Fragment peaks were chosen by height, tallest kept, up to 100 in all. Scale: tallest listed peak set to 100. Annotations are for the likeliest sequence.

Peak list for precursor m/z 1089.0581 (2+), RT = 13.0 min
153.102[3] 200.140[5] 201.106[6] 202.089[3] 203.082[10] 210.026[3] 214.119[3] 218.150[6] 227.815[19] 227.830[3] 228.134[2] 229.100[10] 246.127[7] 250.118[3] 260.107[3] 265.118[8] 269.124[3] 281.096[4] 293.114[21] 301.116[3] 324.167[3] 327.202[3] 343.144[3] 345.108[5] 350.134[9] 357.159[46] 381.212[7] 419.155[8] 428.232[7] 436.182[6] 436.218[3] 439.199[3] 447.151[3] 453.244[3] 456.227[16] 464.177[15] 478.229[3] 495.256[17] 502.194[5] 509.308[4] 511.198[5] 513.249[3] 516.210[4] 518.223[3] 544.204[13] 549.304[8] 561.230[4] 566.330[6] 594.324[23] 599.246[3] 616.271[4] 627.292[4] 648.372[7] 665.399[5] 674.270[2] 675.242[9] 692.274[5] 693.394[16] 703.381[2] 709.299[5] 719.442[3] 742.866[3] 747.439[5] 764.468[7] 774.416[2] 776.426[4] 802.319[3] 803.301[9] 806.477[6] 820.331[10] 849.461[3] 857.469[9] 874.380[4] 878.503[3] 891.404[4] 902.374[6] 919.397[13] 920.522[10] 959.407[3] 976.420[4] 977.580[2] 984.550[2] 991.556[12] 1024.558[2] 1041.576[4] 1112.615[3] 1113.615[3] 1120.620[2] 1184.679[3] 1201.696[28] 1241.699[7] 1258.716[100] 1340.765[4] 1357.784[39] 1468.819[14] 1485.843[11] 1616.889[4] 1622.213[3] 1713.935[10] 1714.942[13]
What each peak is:
y2 +AK: 218.150
y3 +Y: 381.212
y4 +N: 495.256
y5 +V: 594.324
y6 +V: 693.394
y7 +I: 806.477
y8 +N: 920.522
y9 +A: 991.556
y11 +PL: 1201.696
y12 +G: 1258.716
y13 +V: 1357.784
y14 +Q: 1485.843
y15 +M: 1616.889
y16 +P: 1713.935
y16++: 857.469
b2 +YE: 293.114
b3 +G: 350.134
b4 +N: 464.177
b5 +P: 561.230
b6 +M: 692.274
b7 +Q: 820.331
b8 +V: 919.397
b9 +G: 976.420
y2-H2O: 200.140
y4-NH3: 478.229
y12-NH3: 1241.699
y13-NH3: 1340.765
y14-NH3: 1468.819
b4-NH3: 447.151
b5-NH3: 544.204
b6-NH3: 675.242
b7-H2O: 802.319
b7-NH3: 803.301
b8-NH3: 902.374
a2: 265.118
a4: 436.182
a8: 891.404
int(PM-CO): 201.106
int(VN): 214.119
int(QV): 228.134
int(PM): 229.100
int(MQ): 260.107
int(GNP): 269.124
int(EGN): 301.116
int(NIV): 327.202
int(NPM): 343.144
int(PMQ): 357.159
int(PMQV): 456.227
int(PLANI): 509.308
int(PMQVG): 513.249
y16 M+1: 1714.942
Rank 1: YEGNPMQVGPLANIVVNYAK
Confidence: 99%
Modified residues: none | Monoisotopic mass: 2176.0987 Da | Bonds covered: 16 of 19 | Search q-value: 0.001 | Order not fixed by the main ion series: Y1-E2, P10-L11, A19-K20

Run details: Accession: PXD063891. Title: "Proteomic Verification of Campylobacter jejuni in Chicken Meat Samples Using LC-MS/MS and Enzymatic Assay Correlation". This sample is of Campylobacter jejuni origin. Colonies lysed in urea or SDS loading buffer with heat, short SDS-PAGE stacking into one band, in-gel trypsin digestion, desalting; nanoLC C18 20-min gradient, Orbitrap Exploris 240 positive mode DDA. Sample conditions: material: bacterial colonies isolated from retail chicken meat; medium: selective agar, microaerobic, 37 °C; extract: whole-cell lysate, in-gel trypsin digest. The enzyme used for digestion was trypsin. MS used: Orbitrap Exploris 240.